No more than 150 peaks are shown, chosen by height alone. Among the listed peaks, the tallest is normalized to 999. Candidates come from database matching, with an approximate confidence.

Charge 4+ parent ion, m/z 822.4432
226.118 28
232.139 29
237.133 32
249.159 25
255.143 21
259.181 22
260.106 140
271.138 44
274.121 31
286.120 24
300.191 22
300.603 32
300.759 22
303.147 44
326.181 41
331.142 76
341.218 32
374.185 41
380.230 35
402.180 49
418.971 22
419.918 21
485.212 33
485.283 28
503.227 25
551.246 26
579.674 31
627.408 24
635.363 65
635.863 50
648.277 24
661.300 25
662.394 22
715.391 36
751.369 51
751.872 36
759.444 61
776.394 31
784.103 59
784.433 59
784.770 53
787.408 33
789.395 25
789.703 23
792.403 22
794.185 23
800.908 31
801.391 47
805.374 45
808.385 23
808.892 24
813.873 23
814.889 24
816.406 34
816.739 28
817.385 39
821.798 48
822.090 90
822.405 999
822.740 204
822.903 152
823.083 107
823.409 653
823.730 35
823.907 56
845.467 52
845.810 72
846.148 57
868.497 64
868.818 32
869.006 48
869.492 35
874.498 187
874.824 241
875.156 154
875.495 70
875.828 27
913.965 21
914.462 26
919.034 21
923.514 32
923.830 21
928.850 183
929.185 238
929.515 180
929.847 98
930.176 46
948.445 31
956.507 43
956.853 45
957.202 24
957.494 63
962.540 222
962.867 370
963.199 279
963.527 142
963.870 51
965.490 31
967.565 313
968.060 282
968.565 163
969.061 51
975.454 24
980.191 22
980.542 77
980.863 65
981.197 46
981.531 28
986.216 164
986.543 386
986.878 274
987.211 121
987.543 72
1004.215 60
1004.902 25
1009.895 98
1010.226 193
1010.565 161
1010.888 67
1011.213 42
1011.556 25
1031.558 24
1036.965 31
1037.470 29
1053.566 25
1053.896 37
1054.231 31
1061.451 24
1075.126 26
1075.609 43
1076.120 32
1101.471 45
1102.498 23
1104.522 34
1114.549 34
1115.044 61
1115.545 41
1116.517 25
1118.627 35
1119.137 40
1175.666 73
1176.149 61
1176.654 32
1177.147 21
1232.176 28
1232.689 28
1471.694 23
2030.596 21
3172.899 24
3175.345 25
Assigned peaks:
mz,ion
635.363,y11(2+)
868.497,y15(2+)
919.034,y16(2+) +T
967.565,y17(2+) +P
1075.126,y19(2+) +SK
1118.627,y20(2+) +S
1175.666,y21(2+) +N
784.103,y21(3+)
845.467,y23(3+) +AL
874.498,y24(3+) +S
928.850,y25(3+) +Y
962.540,y26(3+) +T
986.216,y27(3+) +A
1009.895,y28(3+) +A
1053.566,y29(3+) +M
260.106,b3 +GAM
331.142,b4 +A
402.180,b5 +A
503.227,b6 +T
485.212,b6-18
648.277,b7-18
816.406,b17-17(2+)
303.147,a4
374.185,a5
226.118,int. PQ
274.121,int. AMA
635.863,y11(2+) 13C
784.433,y21(3+) 13C
784.770,y21(3+) 13C2
869.006,y15(2+) 13C
929.185,y25(3+) 13C
929.515,y25(3+) 13C2
929.847,y25(3+) 13C3
962.867,y26(3+) 13C
963.199,y26(3+) 13C2
963.527,y26(3+) 13C3
968.060,y17(2+) 13C
968.565,y17(2+) 13C2
969.061,y17(2+) 13C3
986.543,y27(3+) 13C
986.878,y27(3+) 13C2
987.211,y27(3+) 13C3
1010.226,y28(3+) 13C
1010.565,y28(3+) 13C2
1053.896,y29(3+) 13C
1054.231,y29(3+) 13C2
1119.137,y20(2+) 13C
Ranked matches: {"GAMAATYSALNSSKPTPQLKPIESSILAQRR": "highly likely, 90%"}
Mods: none
Molecular formula: C142H240N42O45S
Calculated mass: 3285.7503 Da
Bond coverage: 14 of 30
Protein match: Ribosomal protein S6 kinase alpha-1 (RPS6KA1, Q15418)
Position in protein: 696-726
Precursor neutral mass: 3285.744 Da
Stretches of unproven order: G1-A2, A9-L10, S13-K14, P17-K20, P21-R31

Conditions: The sample material stems from Homo sapiens. Sample conditions: strain: HEK293; material: cell lysate; extract: GFP-Trap affinity pull-down. The peptides come from proteins digested with trypsin. Mass spectrometer Q Exactive HF-X, fragmentation HCD.